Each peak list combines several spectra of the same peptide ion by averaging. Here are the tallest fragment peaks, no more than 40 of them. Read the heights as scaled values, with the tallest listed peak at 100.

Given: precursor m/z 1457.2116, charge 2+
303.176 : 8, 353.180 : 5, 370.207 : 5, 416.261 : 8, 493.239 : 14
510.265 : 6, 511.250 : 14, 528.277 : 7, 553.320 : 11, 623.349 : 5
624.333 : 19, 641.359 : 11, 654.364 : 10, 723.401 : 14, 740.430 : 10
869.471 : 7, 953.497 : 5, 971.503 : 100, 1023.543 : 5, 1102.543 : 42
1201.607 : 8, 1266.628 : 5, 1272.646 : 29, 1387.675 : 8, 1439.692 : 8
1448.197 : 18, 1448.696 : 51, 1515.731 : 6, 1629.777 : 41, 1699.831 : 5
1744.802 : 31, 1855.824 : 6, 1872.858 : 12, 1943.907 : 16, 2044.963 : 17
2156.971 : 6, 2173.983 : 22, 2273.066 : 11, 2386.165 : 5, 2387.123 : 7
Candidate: QLQSALVETAQN[Deamidated]NQDAVMPGYTHLQR
How sure: 95%
Calculated mass: 2912.4087 Da; Intensity explained: 94%; Bonds covered: 19 of 25; Organism: Escherichia coli; Stretches of unproven order: Q1-Q3, S4-A5, P19-Y21, Q25-R26
Interpreted peaks: 303.176 -> y2, 416.261 -> y3, 553.320 -> y4, 654.364 -> y5, 971.503 -> y8, 1102.543 -> y9, 1201.607 -> y10, 1272.646 -> y11, 1387.675 -> y12, 1515.731 -> y13, 1629.777 -> y14, 1744.802 -> y15, 1872.858 -> y16, 1943.907 -> y17, 2044.963 -> y18, 2173.983 -> y19, 2273.066 -> y20, 370.207 -> b3, 528.277 -> b5, 641.359 -> b6, 740.430 -> b7, 869.471 -> b8, 1855.824 -> y16-NH3, 2156.971 -> y19-NH3, 353.180 -> b3-NH3, 510.265 -> b5-H2O, 511.250 -> b5-NH3, 623.349 -> b6-H2O, 624.333 -> b6-NH3, 723.401 -> b7-NH3, 953.497 -> b9-NH3, 1023.543 -> b10-H2O, 1266.628 -> b12-H2O, 1448.197 -> precursor-H2O²⁺, 1448.696 -> precursor-NH3²⁺

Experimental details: Organism: Escherichia coli. Acquired with HCD fragmentation.